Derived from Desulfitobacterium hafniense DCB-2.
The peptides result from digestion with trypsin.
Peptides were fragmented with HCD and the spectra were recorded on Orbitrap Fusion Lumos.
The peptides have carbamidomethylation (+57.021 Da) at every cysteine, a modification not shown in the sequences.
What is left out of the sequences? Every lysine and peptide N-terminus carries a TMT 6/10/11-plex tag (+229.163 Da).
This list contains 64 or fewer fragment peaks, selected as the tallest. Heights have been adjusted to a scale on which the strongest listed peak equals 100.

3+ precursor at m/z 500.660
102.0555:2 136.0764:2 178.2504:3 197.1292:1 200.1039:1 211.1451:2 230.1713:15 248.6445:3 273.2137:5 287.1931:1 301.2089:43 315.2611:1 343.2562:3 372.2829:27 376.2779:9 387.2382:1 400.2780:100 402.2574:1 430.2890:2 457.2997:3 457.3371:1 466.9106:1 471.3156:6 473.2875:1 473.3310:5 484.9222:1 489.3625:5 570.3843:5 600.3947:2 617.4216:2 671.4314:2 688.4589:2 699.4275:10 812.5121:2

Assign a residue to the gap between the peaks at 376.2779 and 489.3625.
Spacing 113.0846 -> leucine or isoleucine (L/I), residue mass 113.0841.

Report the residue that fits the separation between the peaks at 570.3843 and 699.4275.
The residue matching the gap of 129.0432 is glutamate (E), residue mass 129.0426.

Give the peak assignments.
y1 at 376.2779; y2 at 489.3625; y3 at 617.4216; y4 at 688.4589; b1 at 343.2562; b2 at 471.3156; b3 at 570.3843; b4 at 699.4275; b5 at 812.5121; y3-NH3 at 600.3947; y4-NH3 at 671.4314; a1 at 315.2611; immonium E at 102.0555; tag ion at 230.1713

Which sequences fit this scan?
LQVELAQLK, probability 0.99

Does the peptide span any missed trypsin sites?
None were missed.

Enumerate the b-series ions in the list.
b1, b2, b3, b4 and b5.

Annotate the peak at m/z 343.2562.
m/z 343.2562 is labelled b1, which refers to the first residue (L), charge 1+.